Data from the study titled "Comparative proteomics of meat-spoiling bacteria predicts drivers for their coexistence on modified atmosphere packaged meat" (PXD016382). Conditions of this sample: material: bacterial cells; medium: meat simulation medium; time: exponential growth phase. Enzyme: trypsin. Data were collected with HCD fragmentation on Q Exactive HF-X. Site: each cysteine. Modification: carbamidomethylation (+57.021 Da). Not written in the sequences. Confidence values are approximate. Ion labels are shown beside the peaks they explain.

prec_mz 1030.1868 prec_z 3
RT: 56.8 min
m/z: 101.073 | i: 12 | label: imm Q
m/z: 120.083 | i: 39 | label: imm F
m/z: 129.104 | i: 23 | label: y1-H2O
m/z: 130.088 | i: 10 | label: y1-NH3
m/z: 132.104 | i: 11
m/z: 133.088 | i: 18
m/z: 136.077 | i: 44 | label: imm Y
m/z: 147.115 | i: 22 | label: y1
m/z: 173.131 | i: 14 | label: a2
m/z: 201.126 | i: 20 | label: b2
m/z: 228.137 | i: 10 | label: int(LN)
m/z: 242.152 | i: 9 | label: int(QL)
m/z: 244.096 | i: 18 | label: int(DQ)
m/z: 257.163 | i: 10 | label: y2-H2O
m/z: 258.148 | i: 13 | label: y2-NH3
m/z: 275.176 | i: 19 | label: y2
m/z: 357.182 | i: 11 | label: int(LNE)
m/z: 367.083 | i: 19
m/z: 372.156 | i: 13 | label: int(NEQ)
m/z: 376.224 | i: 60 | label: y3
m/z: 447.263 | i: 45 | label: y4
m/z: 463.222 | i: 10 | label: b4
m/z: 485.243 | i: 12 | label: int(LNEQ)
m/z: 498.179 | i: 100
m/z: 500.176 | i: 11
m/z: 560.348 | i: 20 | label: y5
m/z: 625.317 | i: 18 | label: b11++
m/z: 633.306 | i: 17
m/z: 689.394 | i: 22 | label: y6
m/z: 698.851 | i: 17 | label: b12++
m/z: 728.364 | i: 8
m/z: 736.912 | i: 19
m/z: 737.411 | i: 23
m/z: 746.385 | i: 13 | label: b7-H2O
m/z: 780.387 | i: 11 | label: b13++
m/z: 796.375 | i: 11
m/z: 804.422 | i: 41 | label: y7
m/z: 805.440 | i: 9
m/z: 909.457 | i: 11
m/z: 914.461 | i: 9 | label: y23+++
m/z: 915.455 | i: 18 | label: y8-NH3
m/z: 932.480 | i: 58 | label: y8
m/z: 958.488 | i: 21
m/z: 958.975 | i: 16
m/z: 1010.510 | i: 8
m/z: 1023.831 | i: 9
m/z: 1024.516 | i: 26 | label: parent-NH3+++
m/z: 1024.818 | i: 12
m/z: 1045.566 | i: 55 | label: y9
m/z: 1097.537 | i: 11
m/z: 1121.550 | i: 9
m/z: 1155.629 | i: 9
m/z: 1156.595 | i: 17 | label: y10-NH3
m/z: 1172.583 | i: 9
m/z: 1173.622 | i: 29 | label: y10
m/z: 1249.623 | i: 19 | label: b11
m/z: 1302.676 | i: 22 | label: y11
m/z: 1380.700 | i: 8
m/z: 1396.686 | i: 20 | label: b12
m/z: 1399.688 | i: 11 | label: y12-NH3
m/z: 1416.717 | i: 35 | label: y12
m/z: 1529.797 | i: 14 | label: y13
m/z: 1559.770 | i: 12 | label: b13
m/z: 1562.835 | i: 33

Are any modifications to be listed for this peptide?
Nope.

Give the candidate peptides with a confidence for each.
VTFDSTLKNDQFYLNEQLQDELATQK
ID confidence: almost certain, 99%
Also possible: none in contention